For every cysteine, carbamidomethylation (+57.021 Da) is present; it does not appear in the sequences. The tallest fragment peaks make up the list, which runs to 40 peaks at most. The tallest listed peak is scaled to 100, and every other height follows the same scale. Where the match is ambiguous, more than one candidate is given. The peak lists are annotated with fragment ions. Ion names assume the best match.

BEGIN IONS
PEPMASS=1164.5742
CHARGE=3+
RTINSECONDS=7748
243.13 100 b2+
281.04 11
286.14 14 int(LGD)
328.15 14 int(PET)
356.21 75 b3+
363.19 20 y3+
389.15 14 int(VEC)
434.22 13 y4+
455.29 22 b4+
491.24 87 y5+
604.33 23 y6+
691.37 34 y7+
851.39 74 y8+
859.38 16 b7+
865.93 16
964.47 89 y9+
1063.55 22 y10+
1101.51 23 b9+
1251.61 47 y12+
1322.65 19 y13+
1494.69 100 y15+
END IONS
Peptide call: LEIVECDLEKPETIGSALGDASTVICSIGASEK, probability 0.99
Calculated mass: 3490.7059 Da
Mass error: -1.5 ppm
Matched intensity: 97%
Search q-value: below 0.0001
Protein: NAD(P)-binding domain-containing protein (LOC100779056, I1LQ66)
Location: 144-176
Protein's organism: Glycine max
Neutral mass: 3490.701 Da
Residues whose order the peaks leave open: L1-E2, E5-D7, L8-E9, K10-L18, G19-D20, S22-T23, S31-K33

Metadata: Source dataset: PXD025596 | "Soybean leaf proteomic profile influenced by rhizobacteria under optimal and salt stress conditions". The sample under study is from Glycine max. The sample: material: leaf; setting: growth chamber, vermiculite; time: 28 days after planting. The peptides come from proteins digested with trypsin. These spectra were measured on Q Exactive HF.